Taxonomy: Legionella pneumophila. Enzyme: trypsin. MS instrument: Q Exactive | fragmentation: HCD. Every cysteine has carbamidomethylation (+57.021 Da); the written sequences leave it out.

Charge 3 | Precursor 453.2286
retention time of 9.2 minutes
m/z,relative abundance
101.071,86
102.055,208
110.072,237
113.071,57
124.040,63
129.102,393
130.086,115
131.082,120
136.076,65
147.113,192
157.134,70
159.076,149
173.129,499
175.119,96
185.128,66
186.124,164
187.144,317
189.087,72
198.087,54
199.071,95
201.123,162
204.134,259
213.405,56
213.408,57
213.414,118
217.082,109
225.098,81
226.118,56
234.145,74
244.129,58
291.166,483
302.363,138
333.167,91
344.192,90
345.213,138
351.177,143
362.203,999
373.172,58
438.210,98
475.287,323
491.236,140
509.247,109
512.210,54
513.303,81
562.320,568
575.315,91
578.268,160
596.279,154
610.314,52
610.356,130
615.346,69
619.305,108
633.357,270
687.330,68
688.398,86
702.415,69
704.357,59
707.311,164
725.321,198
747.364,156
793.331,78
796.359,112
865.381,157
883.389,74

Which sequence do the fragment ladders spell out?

The precursor m/z of 453.2286 at charge 3+ translates to a neutral mass of 1356.664 Da.

y series, C-terminal end first, starting from the mass of water plus a proton (19.018):
y1 147.113: +128.095 = K
y2 204.134: +57.021 = G
y3 291.166: +87.032 = S
y4 362.203: +71.037 = A
y5 475.287: +113.084 = L/I
y6 562.320: +87.033 = S
y7 633.357: +71.037 = A
Intact peptide (MH+) less the final y ion: 724.31 = an unresolved gap

b series | from N-terminus | start H+ (1.007):
b? 351.177: +350.170 = an unresolved gap
b? 438.210: +87.033 = S
b? 509.247: +71.037 = A
b? 596.279: +87.032 = S
b? 725.321: +129.042 = E
b? 796.359: +71.038 = A
b? 883.389: +87.030 = S

Putting the steps together: <350.170>SASEASLASGK. This is not a full sequence. Any L could be I.

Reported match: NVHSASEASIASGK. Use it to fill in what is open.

Gap 350.170 -> NVH (350.170)
Total: 1356.663 Da calculated, 1356.664 Da from the precursor.

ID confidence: secure
Marked peaks:
* 362.20 = y4
* 562.32 = y6
* 173.13 = internal SI-CO
* 291.17 = y3
* 129.10 = y1-H2O
* 475.29 = y5
* 633.36 = y7
* 204.13 = y2
* 110.07 = imm H
* 102.06 = imm E
* 725.32 = b7
* 147.11 = y1
* 186.12 = a2
* 707.31 = b7-H2O
* 201.12 = internal SI
* 578.27 = b6-H2O
* 865.38 = b9-H2O
* 596.28 = b6
* 159.08 = internal SA
* 351.18 = b3
* 491.24 = b5-H2O
* 131.08 = internal SA-CO
* 130.09 = y1-NH3
* 796.36 = b8
* 509.25 = b5
* 217.08 = internal SE
* 438.21 = b4
* 199.07 = internal SE-H2O
* 333.17 = b3-H2O
* 344.19 = y4-H2O
* 225.10 = internal HS
* 883.39 = b9
* 189.09 = internal SE-CO
* 157.13 = internal IA-CO
* 615.35 = y7-H2O
* 185.13 = internal IA